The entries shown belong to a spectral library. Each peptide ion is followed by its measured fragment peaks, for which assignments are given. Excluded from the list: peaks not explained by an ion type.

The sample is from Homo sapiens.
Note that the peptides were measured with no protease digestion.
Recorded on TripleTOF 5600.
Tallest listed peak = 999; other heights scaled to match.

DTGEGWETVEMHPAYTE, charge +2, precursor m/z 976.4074
#1 1076.464 / 999 <y9>
#2 274.102 / 916 <b3>
#3 848.374 / 910 <y7>
#4 256.094 / 906 <b3-H2O>
#5 628.236 / 825 <b6-H2O>
#6 1492.666 / 774 <y12>
#7 1306.604 / 726 <y11>
#8 1177.522 / 692 <y10>
#9 717.334 / 573 <y6>
#10 580.275 / 537 <y5>
#11 306.164 / 466 <internal HPA>
#12 766.363 / 415 <y13-H2O++>
#13 1288.557 / 360 <y11-H2O>
Confidence: confident, 99%

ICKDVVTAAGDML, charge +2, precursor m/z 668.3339
#1 1073.535 / 999 <b11>
#2 759.404 / 385 <b7>
#3 678.314 / 374 <y7>
#4 537.274 / 237 <b11++>
#5 460.219 / 230 <b4>
#6 812.454 / 225 <b8-H2O>
#7 831.433 / 210 <b8 isotope>
#8 901.472 / 202 <b9>
#9 830.431 / 198 <b8>
#10 658.366 / 186 <b6>
#11 446.207 / 171 <internal CKDV>
#12 541.280 / 154 <b5-H2O>
#13 132.104 / 150 <y1>
#14 777.396 / 129 <y8>
#15 659.816 / 124 <precursor-NH3++>
Confidence: confident, 99%